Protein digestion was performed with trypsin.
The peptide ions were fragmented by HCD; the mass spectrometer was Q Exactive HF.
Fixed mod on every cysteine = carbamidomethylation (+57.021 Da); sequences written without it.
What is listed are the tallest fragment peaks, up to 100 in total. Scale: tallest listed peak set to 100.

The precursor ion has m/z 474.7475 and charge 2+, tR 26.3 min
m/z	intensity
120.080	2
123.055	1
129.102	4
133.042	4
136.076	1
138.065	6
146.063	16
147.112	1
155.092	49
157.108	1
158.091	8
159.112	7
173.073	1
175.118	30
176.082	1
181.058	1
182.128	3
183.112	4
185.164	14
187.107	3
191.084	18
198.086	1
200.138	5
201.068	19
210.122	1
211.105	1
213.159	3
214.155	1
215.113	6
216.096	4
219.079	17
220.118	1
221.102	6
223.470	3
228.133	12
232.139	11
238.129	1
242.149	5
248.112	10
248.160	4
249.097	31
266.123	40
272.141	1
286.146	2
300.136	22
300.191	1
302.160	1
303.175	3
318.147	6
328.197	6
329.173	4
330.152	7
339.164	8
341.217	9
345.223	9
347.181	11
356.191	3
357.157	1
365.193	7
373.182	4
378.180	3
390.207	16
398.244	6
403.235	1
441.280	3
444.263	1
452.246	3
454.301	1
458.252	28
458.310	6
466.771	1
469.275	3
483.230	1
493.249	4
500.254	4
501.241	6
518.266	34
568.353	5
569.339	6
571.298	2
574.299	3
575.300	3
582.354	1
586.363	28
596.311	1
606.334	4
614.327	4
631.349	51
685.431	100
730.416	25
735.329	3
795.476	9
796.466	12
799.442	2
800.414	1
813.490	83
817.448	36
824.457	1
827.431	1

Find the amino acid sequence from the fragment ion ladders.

Given a precursor m/z of 474.7475 and a charge of 2+, the neutral mass equals 947.480 Da.

Here is the y series, read from the C-terminus and starting from water plus a proton (19.018):
y1 175.118: +156.100 = R
y2 303.175: +128.057 = Q
y3 390.207: +87.032 = S
y4 518.266: +128.059 = Q
y5 631.349: +113.083 = L/I
y6 730.416: +99.067 = V
y7 817.448: +87.032 = S
Subtract the last y ion from the whole peptide (MH+): 131.04 = M

b-ion series, N-terminus onward, starting at 1.007 (a proton):
b2 219.079: +218.072 = tentatively A + M(+15.99), or M + S, order unknown
b3 318.147: +99.068 = V

Peptide: MSVLQSQR | calculated mass: 947.486 Da. These steps cannot tell L from I.

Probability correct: 99%
Fragment matches: 175.118 is y1, 303.175 is y2, 390.207 is y3, 518.266 is y4, 631.349 is y5, 730.416 is y6, 817.448 is y7, 219.079 is b2, 318.147 is b3, 157.108 is y1-H2O, 158.091 is y1-NH3, 286.146 is y2-NH3, 373.182 is y3-NH3, 500.254 is y4-H2O, 501.241 is y4-NH3, 614.327 is y5-NH3, 799.442 is y7-H2O, 800.414 is y7-NH3, 201.068 is b2-H2O, 300.136 is b3-H2O, 191.084 is a2, 300.191 is internal-SVL, 341.217 is internal-VLQ